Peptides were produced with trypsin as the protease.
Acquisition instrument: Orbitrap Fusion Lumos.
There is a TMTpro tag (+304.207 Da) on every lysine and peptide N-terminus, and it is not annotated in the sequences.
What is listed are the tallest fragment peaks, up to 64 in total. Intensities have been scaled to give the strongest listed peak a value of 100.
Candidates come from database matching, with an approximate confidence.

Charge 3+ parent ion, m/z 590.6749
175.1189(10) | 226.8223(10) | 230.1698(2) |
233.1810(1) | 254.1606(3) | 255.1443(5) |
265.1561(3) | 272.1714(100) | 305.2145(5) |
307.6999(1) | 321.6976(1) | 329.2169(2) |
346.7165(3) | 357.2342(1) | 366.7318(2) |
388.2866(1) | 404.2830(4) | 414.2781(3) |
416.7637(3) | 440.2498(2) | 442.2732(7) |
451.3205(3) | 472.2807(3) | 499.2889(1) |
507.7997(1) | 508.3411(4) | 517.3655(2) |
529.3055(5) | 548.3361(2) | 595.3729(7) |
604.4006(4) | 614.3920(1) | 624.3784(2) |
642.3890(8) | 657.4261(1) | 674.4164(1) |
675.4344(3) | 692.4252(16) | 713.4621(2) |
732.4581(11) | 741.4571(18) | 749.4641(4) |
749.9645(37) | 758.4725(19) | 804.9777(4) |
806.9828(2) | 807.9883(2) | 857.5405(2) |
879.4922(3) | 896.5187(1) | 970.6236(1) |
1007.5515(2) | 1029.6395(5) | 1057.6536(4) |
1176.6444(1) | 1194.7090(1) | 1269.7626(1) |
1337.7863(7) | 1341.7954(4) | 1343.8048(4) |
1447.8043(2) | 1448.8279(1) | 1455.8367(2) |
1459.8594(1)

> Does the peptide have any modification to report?
The answer is yes: oxidation on M6.

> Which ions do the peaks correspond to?
451.32 y(1); 508.34 y(2); 595.37 y(3); 692.43 y(4); 346.72 y(4)(2+); 404.28 b(1); 517.37 b(2); 604.40 b(3); 675.43 b(4); 732.46 b(5); 879.49 b(6); 1007.55 b(7); 674.42 y(4)-H2O; 657.43 b(4)-H2O; 305.21 whole tag

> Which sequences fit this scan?
#1 VLSAGM[Oxidation]QAPSGK | 0.99

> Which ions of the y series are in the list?
y1, y2, y3 and y4.

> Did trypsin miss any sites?
There are none.